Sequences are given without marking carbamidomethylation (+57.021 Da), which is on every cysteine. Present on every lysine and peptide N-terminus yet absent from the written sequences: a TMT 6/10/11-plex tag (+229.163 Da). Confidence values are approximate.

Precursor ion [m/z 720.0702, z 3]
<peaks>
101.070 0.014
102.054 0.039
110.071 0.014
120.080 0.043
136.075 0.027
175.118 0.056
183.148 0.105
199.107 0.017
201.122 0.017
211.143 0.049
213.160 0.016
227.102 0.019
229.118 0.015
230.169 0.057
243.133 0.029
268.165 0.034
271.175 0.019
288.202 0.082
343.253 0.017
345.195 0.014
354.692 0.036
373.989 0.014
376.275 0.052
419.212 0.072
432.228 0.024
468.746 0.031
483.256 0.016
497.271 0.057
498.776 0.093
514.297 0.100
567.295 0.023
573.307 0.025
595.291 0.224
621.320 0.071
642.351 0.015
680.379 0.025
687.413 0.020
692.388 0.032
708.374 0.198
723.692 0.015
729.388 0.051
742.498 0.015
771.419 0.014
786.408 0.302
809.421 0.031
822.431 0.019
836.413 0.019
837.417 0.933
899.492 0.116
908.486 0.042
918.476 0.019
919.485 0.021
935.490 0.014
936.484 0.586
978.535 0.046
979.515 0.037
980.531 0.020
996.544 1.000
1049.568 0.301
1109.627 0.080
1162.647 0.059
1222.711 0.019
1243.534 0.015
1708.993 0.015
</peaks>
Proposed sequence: DSYIEVLLPLGSQPELR, high, 99%
Modified residues: only the fixed ones | Share of listed intensity explained: 90% | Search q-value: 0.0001 | Taxon: Felis catus
Peak labels:
<peaks>
101.070 0.014 (Q immonium)
102.054 0.039 (E immonium)
110.071 0.014 (n/a)
120.080 0.043 (n/a)
136.075 0.027 (Y immonium)
175.118 0.056 (y1+)
183.148 0.105 (LP-CO internal)
199.107 0.017 (PE-CO internal)
201.122 0.017 (EV-CO internal)
211.143 0.049 (LP internal)
213.160 0.016 (VL internal)
227.102 0.019 (PE internal)
229.118 0.015 (EV internal)
230.169 0.057 (tag ion)
243.133 0.029 (IE internal)
268.165 0.034 (PLG internal)
271.175 0.019 (y2-NH3+)
288.202 0.082 (y2+)
343.253 0.017 (n/a)
345.195 0.014 (b1+)
354.692 0.036 (n/a)
373.989 0.014 (n/a)
376.275 0.052 (n/a)
419.212 0.072 (n/a)
432.228 0.024 (b2+)
468.746 0.031 (n/a)
483.256 0.016 (PLGSQ internal)
497.271 0.057 (y4-NH3+)
498.776 0.093 (y9++)
514.297 0.100 (y4+)
567.295 0.023 (a3+)
573.307 0.025 (n/a)
595.291 0.224 (b3+)
621.320 0.071 (n/a)
642.351 0.015 (y5+)
680.379 0.025 (a4+)
687.413 0.020 (n/a)
692.388 0.032 (n/a)
708.374 0.198 (b4+)
723.692 0.015 (n/a)
729.388 0.051 (y6+)
742.498 0.015 (n/a)
771.419 0.014 (n/a)
786.408 0.302 (y7+)
809.421 0.031 (a5+)
822.431 0.019 (n/a)
836.413 0.019 (n/a)
837.417 0.933 (b5+)
899.492 0.116 (y8+)
908.486 0.042 (a6+)
918.476 0.019 (b6-H2O+)
919.485 0.021 (b6-H2O+ isotope)
935.490 0.014 (n/a)
936.484 0.586 (b6+)
978.535 0.046 (y9-H2O+)
979.515 0.037 (y9-NH3+)
980.531 0.020 (n/a)
996.544 1.000 (y9+)
1049.568 0.301 (b7+)
1109.627 0.080 (y10+)
1162.647 0.059 (b8+)
1222.711 0.019 (y11+)
1243.534 0.015 (n/a)
1708.993 0.015 (n/a)
</peaks>

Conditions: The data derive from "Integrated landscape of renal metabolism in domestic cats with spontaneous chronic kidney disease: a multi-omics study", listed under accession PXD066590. Derived from Felis catus. Conditions of this sample: material: kidney cortex. Digestion of the proteins employed trypsin. Which instrument? Orbitrap Fusion Lumos.